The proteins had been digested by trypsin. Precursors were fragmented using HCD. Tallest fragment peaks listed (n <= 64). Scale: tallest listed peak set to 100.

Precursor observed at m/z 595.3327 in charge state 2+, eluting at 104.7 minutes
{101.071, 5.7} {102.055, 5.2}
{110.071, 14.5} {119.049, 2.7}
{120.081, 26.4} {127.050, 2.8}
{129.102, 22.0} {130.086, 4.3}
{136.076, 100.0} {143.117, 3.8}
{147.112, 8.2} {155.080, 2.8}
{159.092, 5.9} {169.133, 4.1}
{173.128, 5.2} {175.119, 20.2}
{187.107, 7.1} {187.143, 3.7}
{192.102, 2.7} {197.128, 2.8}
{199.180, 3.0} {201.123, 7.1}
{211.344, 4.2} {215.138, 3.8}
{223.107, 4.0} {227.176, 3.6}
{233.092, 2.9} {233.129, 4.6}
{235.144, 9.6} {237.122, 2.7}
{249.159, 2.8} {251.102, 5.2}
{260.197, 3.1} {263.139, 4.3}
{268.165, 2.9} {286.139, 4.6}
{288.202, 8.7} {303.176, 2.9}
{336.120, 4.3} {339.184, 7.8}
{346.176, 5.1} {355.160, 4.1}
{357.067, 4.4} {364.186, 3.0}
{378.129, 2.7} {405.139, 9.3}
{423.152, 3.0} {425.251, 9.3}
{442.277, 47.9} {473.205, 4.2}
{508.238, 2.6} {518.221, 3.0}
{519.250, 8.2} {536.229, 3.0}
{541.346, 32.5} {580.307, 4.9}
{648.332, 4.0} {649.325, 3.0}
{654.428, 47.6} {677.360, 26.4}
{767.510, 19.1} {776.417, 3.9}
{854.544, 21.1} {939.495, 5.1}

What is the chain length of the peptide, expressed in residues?
11 amino acid residues.

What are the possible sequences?
GDYSLLVPGLR, very high

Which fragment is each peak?
- y1+, 175.119
- y2+, 288.202
- y4+, 442.277
- y5+, 541.346
- y6+, 654.428
- y7+, 767.510
- y8+, 854.544
- b3+, 336.120
- b4+, 423.152
- b5+, 536.229
- b6+, 649.325
- y4-NH3+, 425.251
- b4-H2O+, 405.139
- b5-H2O+, 518.221
- a5+, 508.238
- int. PG, 155.080
- int. VP-CO, 169.133
- int. SL-CO, 173.128
- int. VP, 197.128
- int. LL-CO, 199.180
- int. SL, 201.123
- int. YS-CO, 223.107
- int. LL, 227.176
- int. YS-H2O, 233.092
- int. YS, 251.102
- int. PGL, 268.165
- int. YSL-H2O, 346.176
- int. YSL, 364.186
- imm Y, 136.076
Probably mixed in: YVVGQTPVYVPYEIR, charge 3, m/z 594.99; its peaks: b2+ 263.139, y4+ 580.307, b6+ 648.332, y5+ 677.360, y7+ 939.495